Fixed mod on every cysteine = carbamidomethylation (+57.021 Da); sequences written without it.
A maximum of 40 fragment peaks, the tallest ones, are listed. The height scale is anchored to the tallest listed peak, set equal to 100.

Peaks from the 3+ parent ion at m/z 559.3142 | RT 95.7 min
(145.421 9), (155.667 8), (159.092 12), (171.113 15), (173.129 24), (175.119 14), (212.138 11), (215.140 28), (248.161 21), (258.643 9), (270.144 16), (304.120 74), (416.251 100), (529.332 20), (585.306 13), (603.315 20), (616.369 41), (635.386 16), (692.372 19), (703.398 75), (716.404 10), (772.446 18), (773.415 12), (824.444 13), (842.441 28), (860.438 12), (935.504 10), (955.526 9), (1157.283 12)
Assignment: TPIGSFLGSLSSLPATK (almost certain, 98%)
Modifications: none | Molecular formula: C76H126N18O24 | Share of listed intensity explained: 59% | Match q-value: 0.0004 | Observed mass: 1674.921 Da | Residues the ladder does not order: T1-F6, P14-A15, T16-K17
Interpreted peaks:
ion	m/z
a2	171.113
y2	248.161
PAT internal	270.144
y4	416.251
y5	529.332
b6-18	585.306
b6	603.315
y6	616.369
y7	703.398
b7	716.404
b8	773.415
b9-18	842.441
b9	860.438
b10-18	955.526

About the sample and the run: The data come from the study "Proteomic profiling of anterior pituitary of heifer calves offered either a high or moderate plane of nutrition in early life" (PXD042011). The sample was prepared from Bos taurus. Experimental condition: material: anterior pituitary; treatment: high plane of nutrition; time: 21 weeks of age. Digested with trypsin. Instrument and fragmentation method: Q Exactive HF, HCD.